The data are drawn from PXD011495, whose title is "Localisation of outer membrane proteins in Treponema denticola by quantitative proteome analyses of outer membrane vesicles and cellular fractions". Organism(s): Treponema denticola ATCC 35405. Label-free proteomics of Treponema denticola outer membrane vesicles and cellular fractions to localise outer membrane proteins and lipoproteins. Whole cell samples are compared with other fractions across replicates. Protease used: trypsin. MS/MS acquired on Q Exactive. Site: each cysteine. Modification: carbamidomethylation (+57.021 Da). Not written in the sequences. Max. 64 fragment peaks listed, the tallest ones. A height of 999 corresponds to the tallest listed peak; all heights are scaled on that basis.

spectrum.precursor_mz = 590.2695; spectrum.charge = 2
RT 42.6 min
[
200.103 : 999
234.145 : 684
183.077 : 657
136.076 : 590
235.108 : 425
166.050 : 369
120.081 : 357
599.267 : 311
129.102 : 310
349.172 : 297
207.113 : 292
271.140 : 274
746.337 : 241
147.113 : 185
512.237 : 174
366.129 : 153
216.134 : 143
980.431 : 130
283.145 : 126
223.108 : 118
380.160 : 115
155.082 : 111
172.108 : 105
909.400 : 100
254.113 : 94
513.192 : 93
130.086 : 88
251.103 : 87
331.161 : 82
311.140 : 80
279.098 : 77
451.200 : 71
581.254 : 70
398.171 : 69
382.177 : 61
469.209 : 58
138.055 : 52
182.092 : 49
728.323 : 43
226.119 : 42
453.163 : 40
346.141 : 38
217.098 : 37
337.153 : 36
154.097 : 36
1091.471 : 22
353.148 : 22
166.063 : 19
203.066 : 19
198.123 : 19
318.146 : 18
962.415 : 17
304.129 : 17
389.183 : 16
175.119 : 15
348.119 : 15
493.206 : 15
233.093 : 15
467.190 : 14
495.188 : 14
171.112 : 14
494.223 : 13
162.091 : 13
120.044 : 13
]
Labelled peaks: 120.08 [Imm-F] | 129.10 [y1-H2O] | 130.09 [y1-NH3] | 136.08 [Imm-Y] | 147.11 [y1] | 172.11 [a2] | 182.09 [b2-H2O] | 183.08 [b2-NH3] | 200.10 [b2] | 203.07 [int DS] | 207.11 [int AY-CO] | 216.13 [y2-H2O] | 223.11 [int SY-CO] | 233.09 [int SY-H2O] | 234.15 [y2] | 235.11 [int AY] | 251.10 [int SY] | 254.11 [b3-NH3] | 271.14 [b3] | 279.10 [int YD] | 283.15 [int YF-CO] | 311.14 [int YF] | 331.16 [y3-H2O] | 348.12 [int SYD-H2O] | 349.17 [y3] | 366.13 [int SYD] | 380.16 [int YFS-H2O] | 382.18 [int AYF] | 398.17 [int YFS] | 453.16 [int SYDS] | 469.21 [int AYFS] | 494.22 [y4-H2O] | 512.24 [y4] | 599.27 [y5] | 728.32 [y6-H2O] | 746.34 [y6] | 909.40 [y7] | 980.43 [y8] | 1091.47 [y9-NH3]
Interpretation: AQAYFSYDSK
Reliability: 0.99
Formula: C54H74N12O18 | Precursor mass error: +0.0 ppm | Matched intensity: 87% | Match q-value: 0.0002 | Protein: Pyruvate ferredoxin/flavodoxin oxidoreductase family protein (TDE_0665, Q73PY0) | Location: 457-466 | Species: Treponema denticola